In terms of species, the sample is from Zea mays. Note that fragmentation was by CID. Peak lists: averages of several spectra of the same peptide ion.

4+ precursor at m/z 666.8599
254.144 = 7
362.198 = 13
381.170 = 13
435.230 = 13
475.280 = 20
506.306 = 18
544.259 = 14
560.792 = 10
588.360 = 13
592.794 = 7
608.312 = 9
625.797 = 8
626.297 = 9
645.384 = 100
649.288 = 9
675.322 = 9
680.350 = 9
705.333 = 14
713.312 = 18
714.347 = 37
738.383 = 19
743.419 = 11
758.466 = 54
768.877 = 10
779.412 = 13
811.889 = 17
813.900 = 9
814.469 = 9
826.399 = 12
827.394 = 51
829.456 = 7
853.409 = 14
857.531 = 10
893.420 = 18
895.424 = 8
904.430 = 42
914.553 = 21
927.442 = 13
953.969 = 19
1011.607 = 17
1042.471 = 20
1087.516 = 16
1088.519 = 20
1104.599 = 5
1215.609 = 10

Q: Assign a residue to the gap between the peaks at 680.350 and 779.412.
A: With a residue mass of 99.068, valine (V) matches the gap of 99.062.

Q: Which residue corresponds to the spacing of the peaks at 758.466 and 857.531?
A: Measured gap 99.065 versus residue mass 99.068: a match to valine (V).

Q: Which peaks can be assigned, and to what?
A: PGV internal at 254.144, y3+ at 362.198, PEPG internal at 381.170, y4+ at 475.280, y10++ at 506.306, y5+ at 588.360, b11++ at 608.312, y6+ at 645.384, b6+ at 680.350, b13++ at 714.347, y7+ at 758.466, b7+ at 779.412, b15++ at 827.394, y8+ at 857.531, b17-H2O++ at 895.424, b17++ at 904.430, y9+ at 914.553, b18++ at 953.969, y10+ at 1011.607, b11+ at 1215.609

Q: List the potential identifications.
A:
1) MLIGQHVALHDPDPEPGVIGLINTK (99%)

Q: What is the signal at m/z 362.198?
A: Peak m/z 362.198 -> y3+: the last 3 residues (NTK), charge 1+.

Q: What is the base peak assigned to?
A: The signal at m/z 645.384 corresponds to y6+, namely the last 6 residues (GLINTK), charge 1+.

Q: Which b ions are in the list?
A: b6, b7, b11, b13, b15, b17 and b18.

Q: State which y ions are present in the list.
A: y3, y4, y5, y6, y7, y8, y9 and y10.